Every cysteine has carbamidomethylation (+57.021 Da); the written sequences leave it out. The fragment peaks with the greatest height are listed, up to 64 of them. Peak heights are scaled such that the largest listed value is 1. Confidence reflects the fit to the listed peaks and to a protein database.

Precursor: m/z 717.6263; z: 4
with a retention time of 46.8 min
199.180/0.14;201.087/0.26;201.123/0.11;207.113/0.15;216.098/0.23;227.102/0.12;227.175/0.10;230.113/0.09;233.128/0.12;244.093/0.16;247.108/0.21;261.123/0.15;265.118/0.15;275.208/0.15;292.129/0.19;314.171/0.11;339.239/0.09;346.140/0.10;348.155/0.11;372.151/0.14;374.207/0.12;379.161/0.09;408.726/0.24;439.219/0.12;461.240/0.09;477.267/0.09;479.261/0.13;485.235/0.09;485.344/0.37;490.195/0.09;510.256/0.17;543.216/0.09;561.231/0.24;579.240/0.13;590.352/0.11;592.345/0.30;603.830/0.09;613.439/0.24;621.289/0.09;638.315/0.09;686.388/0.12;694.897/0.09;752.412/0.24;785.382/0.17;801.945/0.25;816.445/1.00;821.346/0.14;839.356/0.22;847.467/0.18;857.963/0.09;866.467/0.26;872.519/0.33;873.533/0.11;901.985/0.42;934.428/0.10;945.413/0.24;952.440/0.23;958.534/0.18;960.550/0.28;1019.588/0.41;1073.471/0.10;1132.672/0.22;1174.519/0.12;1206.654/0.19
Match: EAYQSPYLLAEVDQQLFGSDKPIKK
How sure: confident, 99%
Mass error: +0.3 ppm
Bond coverage: 15 of 24
Source protein: tRNA-dihydrouridine(20/20a) synthase (dusA, B6ELM1)
Residues whose order the peaks leave open: E1-A2, Y3-S5, P6-Y7, G18-D20, P22-I23
Peak identities:
- 201.09: b2
- 216.10: internal QS
- 233.13: internal PY-CO
- 244.09: internal DQ
- 261.12: internal PY
- 275.21: y2
- 292.13: internal YQ
- 314.17: internal LAE
- 339.24: internal KPI
- 346.14: b3-H2O
- 348.16: internal SPY
- 372.15: internal DQQ
- 374.21: internal PYL
- 379.16: internal YQS
- 461.24: internal SPYL
- 485.24: internal DQQL
- 485.34: y4
- 561.23: b5-H2O
- 579.24: b5
- 613.44: y5
- 686.39: y12-NH3^2
- 694.90: y12^2
- 752.41: y13^2
- 801.95: y14^2
- 821.35: b7-H2O
- 839.36: b7
- 866.47: y15^2
- 872.52: y8
- 901.99: y16^2
- 934.43: b8-H2O
- 952.44: b8
- 958.53: y17^2
- 1019.59: y9
- 1132.67: y10
Another precursor seems to contribute: LIDHIPTGIYTIPEISSVGK, 3+, precursor 718.40. Ions: b2 227.18, y5 477.27, b4 479.26, y6 590.35, b5 592.35, y8 816.45, b8 847.47, b9 960.55

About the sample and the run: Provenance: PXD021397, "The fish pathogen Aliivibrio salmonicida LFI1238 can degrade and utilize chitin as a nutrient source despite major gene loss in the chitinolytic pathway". Sample source (organism): Aliivibrio salmonicida LFI1238. Conditions of this sample: strain: LFI1238; medium: minimal medium with 1% beta-chitin as sole carbon source; time: mid-exponential phase. Proteins were cut into peptides with trypsin. Recorded with HCD fragmentation (instrument: Q Exactive).